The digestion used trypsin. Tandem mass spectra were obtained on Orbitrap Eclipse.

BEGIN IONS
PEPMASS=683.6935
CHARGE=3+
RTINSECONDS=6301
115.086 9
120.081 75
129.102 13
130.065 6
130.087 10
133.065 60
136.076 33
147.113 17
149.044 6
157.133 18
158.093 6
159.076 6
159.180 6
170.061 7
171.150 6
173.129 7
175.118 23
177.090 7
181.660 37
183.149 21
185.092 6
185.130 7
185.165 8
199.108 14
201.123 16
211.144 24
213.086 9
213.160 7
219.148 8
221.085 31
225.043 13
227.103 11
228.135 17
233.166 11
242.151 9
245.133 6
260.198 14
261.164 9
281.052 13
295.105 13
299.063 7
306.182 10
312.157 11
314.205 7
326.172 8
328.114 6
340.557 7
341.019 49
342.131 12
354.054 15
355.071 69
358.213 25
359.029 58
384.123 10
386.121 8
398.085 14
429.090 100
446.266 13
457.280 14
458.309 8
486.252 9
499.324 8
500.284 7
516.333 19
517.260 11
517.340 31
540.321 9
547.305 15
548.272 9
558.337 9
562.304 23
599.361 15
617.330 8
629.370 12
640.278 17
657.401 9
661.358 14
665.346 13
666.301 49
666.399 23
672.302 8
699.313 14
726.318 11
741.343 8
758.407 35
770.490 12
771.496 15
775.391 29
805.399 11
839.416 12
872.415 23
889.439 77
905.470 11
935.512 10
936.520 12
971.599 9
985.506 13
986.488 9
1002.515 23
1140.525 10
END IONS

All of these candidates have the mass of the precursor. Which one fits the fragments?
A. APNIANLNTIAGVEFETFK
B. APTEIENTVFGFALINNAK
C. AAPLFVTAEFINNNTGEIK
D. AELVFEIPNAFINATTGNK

Answer: C
Compare the matched b and y ions: 1 for A, 1 for B, 11 for C and 1 for D.

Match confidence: high, 99%
Peak identities:
y1+	147.11
y2+	260.20
y4+	446.27
y5+	547.31
y6+	661.36
y7+	775.39
y8+	889.44
y9+	1002.52
y16++	905.47
b5+	500.28
b6+	599.36
y1-H2O+	129.10
y1-NH3+	130.09
y8-NH3+	872.42
y9-NH3+	985.51
a2+	115.09
int(PLF)	358.21
int(PLFV)	457.28
int(PLFVTA)	629.37
F immonium	120.08